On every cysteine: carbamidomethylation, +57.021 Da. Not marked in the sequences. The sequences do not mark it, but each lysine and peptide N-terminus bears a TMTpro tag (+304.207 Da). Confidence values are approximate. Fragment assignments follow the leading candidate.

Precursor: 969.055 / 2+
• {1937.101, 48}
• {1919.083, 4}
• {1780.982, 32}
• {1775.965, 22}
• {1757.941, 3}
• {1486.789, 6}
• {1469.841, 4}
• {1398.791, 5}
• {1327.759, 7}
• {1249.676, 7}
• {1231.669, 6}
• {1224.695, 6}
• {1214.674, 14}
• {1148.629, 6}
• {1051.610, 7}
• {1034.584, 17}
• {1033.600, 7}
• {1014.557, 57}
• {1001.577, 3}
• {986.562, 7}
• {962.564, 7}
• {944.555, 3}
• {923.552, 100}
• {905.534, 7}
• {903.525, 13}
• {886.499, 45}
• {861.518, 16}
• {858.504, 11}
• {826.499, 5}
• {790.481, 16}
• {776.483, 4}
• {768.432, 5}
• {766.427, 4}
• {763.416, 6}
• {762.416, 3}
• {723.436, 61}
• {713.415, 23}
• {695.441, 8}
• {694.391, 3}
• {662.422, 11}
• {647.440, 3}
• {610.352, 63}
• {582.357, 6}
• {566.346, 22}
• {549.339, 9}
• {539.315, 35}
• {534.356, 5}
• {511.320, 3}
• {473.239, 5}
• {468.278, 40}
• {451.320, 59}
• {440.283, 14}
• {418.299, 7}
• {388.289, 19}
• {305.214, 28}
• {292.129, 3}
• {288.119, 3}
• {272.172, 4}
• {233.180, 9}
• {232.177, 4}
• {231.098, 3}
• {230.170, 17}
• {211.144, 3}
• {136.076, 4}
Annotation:
451.320	y1+
566.346	y2+
713.415	y3+
826.499	y4+
923.552	y5+
1051.610	y6+
1214.674	y7+
1327.759	y8+
1398.791	y9+
1469.841	y10+
468.278	b1+
539.315	b2+
610.352	b3+
723.436	b4+
886.499	b5+
1014.557	b6+
1224.695	b8+
1486.789	b10+
905.534	y5-H2O+
1033.600	y6-H2O+
1034.584	y6-NH3+
440.283	a1+
511.320	a2+
582.357	a3+
695.441	a4+
858.504	a5+
986.562	a6+
1937.101	prec+
211.144	internal-PL
292.129	internal-YQ
473.239	internal-PLFD
136.076	imm(Y)
305.214	whole tag
Best candidate: YAALYQPLFDK (prob. 0.99)
Chemical formula: C81[13C]14H143N15[15N]4O23
Bonds covered: 10 of 10
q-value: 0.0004
Observed mass: 1936.095 Da

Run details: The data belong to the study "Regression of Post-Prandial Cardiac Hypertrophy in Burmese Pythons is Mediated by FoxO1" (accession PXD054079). The biological source of the sample is Python bivittatus. Conditions of this sample: material: heart ventricle tissue; mixed: pooled feeding timepoints (TMT multiplex). The peptides come from proteins digested with trypsin. For these measurements the instrument was Q Exactive HF-X. The peak lists were processed by MaxQuant, which moves fragments of known charge to their 1+ m/z.